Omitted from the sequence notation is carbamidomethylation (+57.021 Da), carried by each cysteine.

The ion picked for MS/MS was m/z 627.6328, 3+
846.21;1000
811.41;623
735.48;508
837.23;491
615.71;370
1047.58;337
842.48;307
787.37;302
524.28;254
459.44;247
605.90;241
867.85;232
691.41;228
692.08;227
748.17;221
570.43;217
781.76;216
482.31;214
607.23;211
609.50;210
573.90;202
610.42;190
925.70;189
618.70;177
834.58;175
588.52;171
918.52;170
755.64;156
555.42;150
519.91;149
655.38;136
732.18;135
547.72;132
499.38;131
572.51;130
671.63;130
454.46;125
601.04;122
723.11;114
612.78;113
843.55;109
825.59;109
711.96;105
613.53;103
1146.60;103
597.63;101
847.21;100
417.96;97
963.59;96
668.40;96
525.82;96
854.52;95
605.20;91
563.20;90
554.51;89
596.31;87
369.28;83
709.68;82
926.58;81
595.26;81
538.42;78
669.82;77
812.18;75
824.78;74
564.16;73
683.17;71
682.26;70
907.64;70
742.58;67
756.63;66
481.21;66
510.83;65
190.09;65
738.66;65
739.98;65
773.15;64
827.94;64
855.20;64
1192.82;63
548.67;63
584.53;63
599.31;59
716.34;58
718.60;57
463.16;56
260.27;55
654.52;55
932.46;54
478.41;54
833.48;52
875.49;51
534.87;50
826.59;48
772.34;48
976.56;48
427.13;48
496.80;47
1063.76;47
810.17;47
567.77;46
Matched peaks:
mz,ion
260.27,y2+ +LK
459.44,y4+ +QA
588.52,y5+ +E
735.48,y6+ +F
834.58,y7+ +V
417.96,y7++
963.59,y8+ +E
482.31,y8++
855.20,y15++
716.34,b6+
787.37,b7+ +A
918.52,b8+ +M
1047.58,b9+ +E
524.28,b9++
1146.60,b10+ +V
573.90,b10++
711.96,b12++ +FE
811.41,b14++ +QA
867.85,b15++ +L
846.21,y15-H2O++
570.43,y5-H2O+ or y15+++
Proposed peptides:
1) (+43.01)-ERTGNDAMEVFEQALK 0.80
Measured neutral mass: 1879.877 Da

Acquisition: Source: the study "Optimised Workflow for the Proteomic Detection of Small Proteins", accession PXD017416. The sample derives from Bacillus subtilis subsp. subtilis str. 168. Sample details: strain: 168 trp+; material: cells; extract: Lys-C digest; method: LTQ Orbitrap Elite, CID. Note that fragmentation was by CID. The fragment scans are low resolution (about ±0.5 m/z).